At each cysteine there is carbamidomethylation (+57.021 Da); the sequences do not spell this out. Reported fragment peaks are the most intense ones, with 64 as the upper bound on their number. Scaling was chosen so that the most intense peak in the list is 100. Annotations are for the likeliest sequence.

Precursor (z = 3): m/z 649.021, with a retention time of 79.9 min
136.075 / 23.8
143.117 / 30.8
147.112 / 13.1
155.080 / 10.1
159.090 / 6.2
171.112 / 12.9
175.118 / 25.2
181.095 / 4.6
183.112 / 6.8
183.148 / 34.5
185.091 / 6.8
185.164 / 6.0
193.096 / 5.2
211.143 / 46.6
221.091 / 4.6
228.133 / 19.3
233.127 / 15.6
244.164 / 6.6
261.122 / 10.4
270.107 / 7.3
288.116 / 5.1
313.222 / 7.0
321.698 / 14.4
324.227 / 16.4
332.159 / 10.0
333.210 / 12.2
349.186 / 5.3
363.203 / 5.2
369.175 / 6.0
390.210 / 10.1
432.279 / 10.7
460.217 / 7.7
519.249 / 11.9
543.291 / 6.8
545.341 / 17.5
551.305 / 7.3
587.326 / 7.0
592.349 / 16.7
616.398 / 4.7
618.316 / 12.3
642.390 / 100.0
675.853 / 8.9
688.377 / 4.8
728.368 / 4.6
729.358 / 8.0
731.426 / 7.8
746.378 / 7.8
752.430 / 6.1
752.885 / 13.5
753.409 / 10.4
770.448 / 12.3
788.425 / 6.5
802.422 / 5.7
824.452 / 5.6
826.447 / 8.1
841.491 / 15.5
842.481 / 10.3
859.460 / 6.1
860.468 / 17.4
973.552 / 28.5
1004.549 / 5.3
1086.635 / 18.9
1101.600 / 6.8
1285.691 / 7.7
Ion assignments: y1 +R at 175.118 | y5 at 545.341 | y6 +P at 642.390 | y6++ at 321.698 | y7 +Q at 770.448 | y8 +A at 841.491 | y9 +Y at 1004.549 | y10 +P at 1101.600 | y10++ at 551.305 | y12 +PS at 1285.691 | y16++ at 859.460 | b2 +GI at 171.112 | b3 +G at 228.133 | y8-NH3 at 824.452 | b6-H2O at 543.291 | b9-H2O at 826.447 | a2 at 143.117 | internal PG at 155.080 | internal PS at 185.091 | internal GY-CO at 193.096 | internal GY at 221.091 | internal PY-CO at 233.127 | internal PY at 261.122 | internal PYA at 332.159 | internal PYAQ at 460.217 | imm Y at 136.075
First choice: GIGLGYVPSPYAQPGTVLR (prob. 99%)
Share of listed intensity explained: 48%
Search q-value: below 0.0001
Organism: Nitrospira moscoviensis
Likely also present: LPLLEDAIVSVK [z=2] - y1 at 147.112 | b2 at 211.143 | b3 at 324.227 | y3 at 333.210 | y4 at 432.279 | y6 at 616.398 | y7 at 731.426 | y8 at 860.468 | y9 at 973.552 | y10 at 1086.635

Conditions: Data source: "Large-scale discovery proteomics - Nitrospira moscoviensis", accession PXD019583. Material from Nitrospira moscoviensis was analysed. Sample details: run type: fraction series; strain: M-1; genome: NZ_CP011801.1; material: cells; medium: NOB mineral salts medium with nitrite; setting: membrane bioreactor, steady state; extract: soluble protein fraction, high pH reversed-phase fractionated; fraction: high pH fraction 6. Digestion: trypsin. MS/MS acquired on Q Exactive.